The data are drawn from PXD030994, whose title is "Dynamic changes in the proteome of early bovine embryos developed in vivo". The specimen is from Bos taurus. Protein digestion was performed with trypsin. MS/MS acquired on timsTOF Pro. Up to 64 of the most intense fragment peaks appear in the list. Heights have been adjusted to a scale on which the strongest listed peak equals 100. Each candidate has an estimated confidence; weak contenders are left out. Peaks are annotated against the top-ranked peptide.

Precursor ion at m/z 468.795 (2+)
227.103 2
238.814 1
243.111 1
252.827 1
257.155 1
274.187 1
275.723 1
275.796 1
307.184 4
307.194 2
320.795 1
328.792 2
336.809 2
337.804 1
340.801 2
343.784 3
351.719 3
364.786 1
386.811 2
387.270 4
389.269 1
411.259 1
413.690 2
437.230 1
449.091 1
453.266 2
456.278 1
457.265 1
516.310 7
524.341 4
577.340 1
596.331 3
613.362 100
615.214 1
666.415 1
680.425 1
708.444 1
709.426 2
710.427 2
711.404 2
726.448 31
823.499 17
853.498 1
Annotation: 274.187 -> y2 +VR, 387.270 -> y3 +L, 516.310 -> y4 +E, 613.362 -> y5 +P, 307.184 -> y5++, 726.448 -> y6 +L, 823.499 -> y7 +P, 596.331 -> y5-NH3, 708.444 -> y6-H2O, 709.426 -> y6-NH3, 227.103 -> PE internal, 453.266 -> LPEL internal
Possible peptides: {"LPLPELVR": 0.99}
Formula: C44H77N11O11 | Calculated mass: 935.5804 Da | Intensity explained: 78% | Observed mass: 935.575 Da